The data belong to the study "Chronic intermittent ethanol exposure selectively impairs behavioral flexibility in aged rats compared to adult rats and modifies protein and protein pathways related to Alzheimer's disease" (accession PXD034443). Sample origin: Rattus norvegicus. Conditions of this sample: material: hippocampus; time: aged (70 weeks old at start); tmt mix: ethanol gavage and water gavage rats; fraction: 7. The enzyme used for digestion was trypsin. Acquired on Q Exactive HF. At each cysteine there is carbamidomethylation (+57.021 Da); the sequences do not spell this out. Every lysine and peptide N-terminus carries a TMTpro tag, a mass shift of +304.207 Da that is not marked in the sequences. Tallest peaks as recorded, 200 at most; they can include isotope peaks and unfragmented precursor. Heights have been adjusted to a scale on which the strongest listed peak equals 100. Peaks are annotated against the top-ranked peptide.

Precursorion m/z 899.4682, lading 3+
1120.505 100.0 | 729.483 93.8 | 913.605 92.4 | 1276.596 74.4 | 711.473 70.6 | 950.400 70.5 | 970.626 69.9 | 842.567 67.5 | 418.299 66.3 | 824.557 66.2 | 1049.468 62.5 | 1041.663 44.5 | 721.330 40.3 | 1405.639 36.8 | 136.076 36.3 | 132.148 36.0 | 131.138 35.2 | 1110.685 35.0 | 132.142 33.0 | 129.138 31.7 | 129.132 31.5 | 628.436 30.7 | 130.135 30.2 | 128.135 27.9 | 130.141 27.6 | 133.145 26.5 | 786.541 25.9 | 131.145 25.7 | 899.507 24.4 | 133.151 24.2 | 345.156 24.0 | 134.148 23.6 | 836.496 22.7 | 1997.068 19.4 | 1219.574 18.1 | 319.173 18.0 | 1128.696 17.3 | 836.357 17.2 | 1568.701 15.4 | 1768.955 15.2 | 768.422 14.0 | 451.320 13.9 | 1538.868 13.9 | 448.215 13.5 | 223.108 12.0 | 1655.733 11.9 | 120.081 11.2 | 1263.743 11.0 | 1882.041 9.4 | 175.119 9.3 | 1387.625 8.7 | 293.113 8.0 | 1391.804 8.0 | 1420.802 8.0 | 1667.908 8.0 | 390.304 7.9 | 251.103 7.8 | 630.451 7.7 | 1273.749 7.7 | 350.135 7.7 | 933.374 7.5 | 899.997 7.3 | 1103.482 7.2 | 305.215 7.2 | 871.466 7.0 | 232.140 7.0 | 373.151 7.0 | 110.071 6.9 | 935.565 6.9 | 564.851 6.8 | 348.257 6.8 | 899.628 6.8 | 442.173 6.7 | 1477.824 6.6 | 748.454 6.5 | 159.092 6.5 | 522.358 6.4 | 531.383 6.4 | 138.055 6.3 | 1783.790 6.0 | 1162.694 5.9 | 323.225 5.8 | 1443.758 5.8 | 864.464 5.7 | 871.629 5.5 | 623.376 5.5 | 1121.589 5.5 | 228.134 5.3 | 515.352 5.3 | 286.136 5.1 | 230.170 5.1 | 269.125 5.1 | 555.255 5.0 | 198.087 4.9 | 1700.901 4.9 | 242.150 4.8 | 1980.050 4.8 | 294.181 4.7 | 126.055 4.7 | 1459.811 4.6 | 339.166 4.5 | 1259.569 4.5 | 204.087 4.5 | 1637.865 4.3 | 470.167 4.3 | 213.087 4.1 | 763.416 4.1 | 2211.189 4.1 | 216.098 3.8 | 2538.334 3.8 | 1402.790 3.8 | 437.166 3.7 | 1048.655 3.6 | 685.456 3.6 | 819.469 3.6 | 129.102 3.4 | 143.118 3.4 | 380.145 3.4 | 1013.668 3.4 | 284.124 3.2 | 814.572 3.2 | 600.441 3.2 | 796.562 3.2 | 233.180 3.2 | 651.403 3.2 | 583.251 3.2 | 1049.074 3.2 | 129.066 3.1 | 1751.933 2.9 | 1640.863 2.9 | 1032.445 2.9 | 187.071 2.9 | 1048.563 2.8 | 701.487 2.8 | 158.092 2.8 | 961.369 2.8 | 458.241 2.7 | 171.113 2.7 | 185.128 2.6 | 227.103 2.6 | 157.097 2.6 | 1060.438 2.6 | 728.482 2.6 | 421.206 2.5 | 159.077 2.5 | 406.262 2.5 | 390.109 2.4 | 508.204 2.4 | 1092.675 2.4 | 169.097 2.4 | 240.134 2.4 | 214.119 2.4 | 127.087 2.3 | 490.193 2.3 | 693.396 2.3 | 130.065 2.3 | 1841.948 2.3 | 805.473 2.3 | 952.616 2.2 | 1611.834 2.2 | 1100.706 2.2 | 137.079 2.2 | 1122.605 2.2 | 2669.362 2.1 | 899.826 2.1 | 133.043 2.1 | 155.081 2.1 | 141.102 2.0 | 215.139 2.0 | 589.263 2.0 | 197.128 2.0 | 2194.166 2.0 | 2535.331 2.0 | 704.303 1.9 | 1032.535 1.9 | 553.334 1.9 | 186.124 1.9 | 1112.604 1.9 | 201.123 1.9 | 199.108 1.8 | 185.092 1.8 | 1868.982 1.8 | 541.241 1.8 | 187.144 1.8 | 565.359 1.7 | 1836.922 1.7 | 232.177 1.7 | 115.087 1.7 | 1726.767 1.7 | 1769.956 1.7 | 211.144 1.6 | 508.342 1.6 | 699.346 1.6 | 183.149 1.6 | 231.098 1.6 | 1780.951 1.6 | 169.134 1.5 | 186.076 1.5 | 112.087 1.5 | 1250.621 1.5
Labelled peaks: 112.087 (immonium R-NH3), 128.135 (tag reporter), 129.066 (internal AG), 129.102 (internal GV-CO), 129.132 (tag reporter), 129.138 (tag reporter), 130.135 (tag reporter), 130.141 (tag reporter), 131.138 (tag reporter), 131.145 (tag reporter), 132.142 (tag reporter), 132.148 (tag reporter), 133.043 (immonium C(cam)), 133.145 (tag reporter), 133.151 (tag reporter), 134.148 (tag reporter), 136.076 (immonium Y), 137.079 (immonium Y M+1), 143.118 (internal VA-CO), 157.097 (internal GV), 158.092 (y1-NH3), 159.077 (internal AS), 171.113 (internal VA), 175.119 (y1), 183.149 (internal PL-CO), 185.128 (internal LA), 186.124 (internal VN-CO), 187.071 (internal EG), 187.144 (internal LT-CO), 197.128 (internal LT-H2O), 211.144 (internal PL), 214.119 (internal VN), 215.139 (internal LT), 216.098 (y4-NH3^2), 223.108 (internal SY-CO), 228.134 (internal GVA), 232.140 (y2), 242.150 (internal LAG), 251.103 (internal SY), 293.113 (internal YE), 305.215 (intact tag), 319.173 (y3), 350.135 (internal YEG), 380.145 (internal SYE), 390.109 (internal NDC), 390.304 (a1), 418.299 (b1), 437.166 (internal SYEG), 448.215 (y4), 490.193 (internal CIES), 515.352 (b2), 553.334 (internal PLTLAG), 600.441 (a3), 628.436 (b3), 701.487 (a4), 704.303 (y6-NH3), 711.473 (b4-H2O), 721.330 (y6), 729.483 (b4), 814.572 (a5), 824.557 (b5-H2O), 836.357 (y7), 842.567 (b5), 913.605 (b6), 933.374 (y8-NH3), 950.400 (y8), 952.616 (b7-H2O), 970.626 (b7), 1013.668 (a8), 1032.445 (y9-NH3), 1041.663 (b8), 1049.468 (y9), 1100.706 (a9), 1103.482 (y10-NH3), 1110.685 (b9-H2O), 1120.505 (y10), 1128.696 (b9), 1219.574 (y11), 1259.569 (y12-NH3), 1273.749 (b10-H2O), 1276.596 (y12), 1387.625 (y13-H2O), 1402.790 (b11-H2O), 1405.639 (y13), 1420.802 (b11), 1459.811 (b12-H2O), 1477.824 (b12), 1568.701 (y14), 1655.733 (y15), 1726.767 (y16), 1783.790 (y17)
Best hit: LPLTLAGASYEGVAVNDCIESGR
Confidence in the match: confident
Mods: only the fixed ones | Monoisotopic mass: 2695.3812 Da | Precursor mass error: +0.6 ppm | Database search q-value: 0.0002 | Precursor neutral mass: 2695.383 Da